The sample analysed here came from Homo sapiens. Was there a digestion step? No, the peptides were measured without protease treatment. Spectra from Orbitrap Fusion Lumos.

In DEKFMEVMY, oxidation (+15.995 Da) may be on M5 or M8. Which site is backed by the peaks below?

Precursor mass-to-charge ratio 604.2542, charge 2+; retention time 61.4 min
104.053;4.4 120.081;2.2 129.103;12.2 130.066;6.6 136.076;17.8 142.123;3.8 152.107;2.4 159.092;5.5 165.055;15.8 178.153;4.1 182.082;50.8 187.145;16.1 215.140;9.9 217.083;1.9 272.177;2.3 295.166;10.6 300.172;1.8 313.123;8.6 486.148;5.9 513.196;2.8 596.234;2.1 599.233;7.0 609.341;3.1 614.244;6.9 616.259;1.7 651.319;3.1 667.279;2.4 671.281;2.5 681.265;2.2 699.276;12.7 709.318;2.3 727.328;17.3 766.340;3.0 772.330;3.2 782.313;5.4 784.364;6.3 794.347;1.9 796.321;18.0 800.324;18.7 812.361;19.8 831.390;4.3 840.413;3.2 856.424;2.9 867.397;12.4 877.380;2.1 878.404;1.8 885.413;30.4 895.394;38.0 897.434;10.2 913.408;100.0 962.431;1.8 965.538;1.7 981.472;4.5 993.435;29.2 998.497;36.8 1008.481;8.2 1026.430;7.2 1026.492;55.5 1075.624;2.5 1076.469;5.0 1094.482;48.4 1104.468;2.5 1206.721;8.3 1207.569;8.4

Supporting ion data: y2 at 313.123, b6 at 796.321 and b7 at 895.394. Fit: M5, not M8. Modified at M5: DEKFM[+15.9949]EVMY.

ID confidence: secure
Assignments: y1 182.082, b7 895.394, b6 796.321, immonium Y 136.076, a7 867.397, y2 313.123, b8 1026.430, immonium M 104.053, b7-CH4SO 831.390, b5 667.279, immonium F 120.081, b7-H2O 877.380, a2 217.083, b8-CH4SO 962.431